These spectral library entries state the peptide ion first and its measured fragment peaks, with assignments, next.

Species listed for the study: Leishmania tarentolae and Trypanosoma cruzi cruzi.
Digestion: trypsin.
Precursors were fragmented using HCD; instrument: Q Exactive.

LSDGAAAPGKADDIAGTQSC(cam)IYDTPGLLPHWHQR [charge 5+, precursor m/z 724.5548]
248.070 10 int. SC(cam)
249.159 4
251.104 3 int. YD-CO
268.166 17 int. PGL
269.125 4 int. GTQ-H2O
274.122 3 int. C(cam)I
279.098 13 int. YD
283.177 6 int. PGK
287.135 5 int. GTQ
298.141 5 b3-H2O
303.177 6 y2
313.114 3
315.129 5 int. DGAA
316.151 4 b3
331.125 10 int. SDGA
353.255 6
354.214 3 int. APGK
361.153 4 int. SC(cam)I
380.146 6 int. YDT
381.251 9 int. PGLL
384.151 7
384.229 5
386.167 8
392.183 3 int. IYD
402.163 6
414.229 3 y10^3
416.214 4 a5
426.197 4 b5-H2O
430.716 8 y6^2
440.236 13 y3
444.210 11 b5
445.207 4
455.189 9
469.238 4 int. PGKAD
470.225 6
473.201 10
482.297 4
487.257 7 y7^2
488.252 3
497.237 5 b6-H2O
498.580 4
499.252 4
504.588 3
515.246 13 b6
540.272 3
541.263 3
558.286 5 a7
568.277 10 b7-H2O
572.815 3
579.316 3
584.267 7 int. PGKADD
586.283 25 b7
620.839 45 y10^2
626.315 14 y4
629.291 3
647.296 4
669.360 4
671.364 28 y11^2
674.349 4
697.352 21
719.878 4 y12-H2O^2
720.367 4 y12-NH3^2
728.878 18 y12^2
729.872 4
742.377 6
760.390 6
763.373 7 y5
764.399 13
768.391 22
801.404 8 y13-H2O^2
810.408 41 y13^2
825.412 10
839.430 7
860.429 100 y6
866.951 12 y14^2
908.448 8
926.463 9
946.971 7 y15^2
969.440 4
973.512 21 y7
979.481 3 y26^3
982.507 3
990.484 7 y16^2
1000.490 5
1036.506 4 b12-H2O
1054.515 10 b12
1086.592 3 y8
1123.551 3
1125.540 4
1141.548 5 a13
1143.610 5 y9
1169.540 8 b13
1192.569 5
1210.564 4
1240.676 20 y10
1282.630 5 b14
1284.583 3
1341.725 3 y11
1353.664 6 b15
1355.647 3
Est. probability: 0.99